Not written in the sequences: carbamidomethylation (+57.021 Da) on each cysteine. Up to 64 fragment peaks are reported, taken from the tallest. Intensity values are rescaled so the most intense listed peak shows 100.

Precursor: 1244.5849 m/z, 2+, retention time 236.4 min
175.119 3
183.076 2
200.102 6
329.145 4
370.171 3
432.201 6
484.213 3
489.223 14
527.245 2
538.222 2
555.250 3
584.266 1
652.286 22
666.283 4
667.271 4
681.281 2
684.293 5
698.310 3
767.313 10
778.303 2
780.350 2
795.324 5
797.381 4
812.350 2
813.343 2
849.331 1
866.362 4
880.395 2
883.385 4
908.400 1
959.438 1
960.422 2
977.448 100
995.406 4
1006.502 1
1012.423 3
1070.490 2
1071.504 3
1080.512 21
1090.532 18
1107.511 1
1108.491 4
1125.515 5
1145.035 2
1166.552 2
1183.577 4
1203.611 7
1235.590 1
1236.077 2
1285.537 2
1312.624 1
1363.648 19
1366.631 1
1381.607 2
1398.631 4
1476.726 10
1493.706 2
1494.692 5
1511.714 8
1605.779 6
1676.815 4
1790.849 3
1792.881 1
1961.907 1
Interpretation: AQEPTGNNAEICLLPLDYGPCR
Chance of being right: 99%
Mods: only the fixed ones
Chemical formula: C105H166N30O36S2
Precursor mass error: +1.2 ppm
Bond coverage: 18 of 21
Source protein: Tissue factor pathway inhibitor 2 (TFPI2, P48307)
Assigned peaks: y1 175.119 | b2-NH3 183.076 | b2 200.102 | b3 329.145 | internal PTGN 370.171 | y3 432.201 | internal PTGNN 484.213 | y4 489.223 | b5 527.245 | internal PTGNNA 555.250 | b6 584.266 | y5 652.286 | b7-NH3 681.281 | b7 698.310 | y6 767.313 | b8-NH3 795.324 | b8 812.350 | b9-NH3 866.362 | y7 880.395 | b9 883.385 | y8-H2O 959.438 | y8-NH3 960.422 | y8 977.448 | b10-NH3 995.406 | b10 1012.423 | y19-H2O^2+ 1071.504 | y19^2+ 1080.512 | y9 1090.532 | b11-H2O 1107.511 | b11-NH3 1108.491 | b11 1125.515 | y20^2+ 1145.035 | y10 1203.611 | prec-NH3^2+ 1236.077 | b12 1285.537 | y11 1363.648 | b13-NH3 1381.607 | b13 1398.631 | y12 1476.726 | b14-H2O 1493.706 | b14-NH3 1494.692 | b14 1511.714 | y13 1605.779 | y14 1676.815 | y15 1790.849 | y17 1961.907

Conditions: The sample is from Homo sapiens. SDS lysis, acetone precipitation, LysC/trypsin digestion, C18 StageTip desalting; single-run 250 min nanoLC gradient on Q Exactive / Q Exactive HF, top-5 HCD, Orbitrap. Sample details: material: primary fallopian tube epithelial cells. Fragment ions were generated by HCD.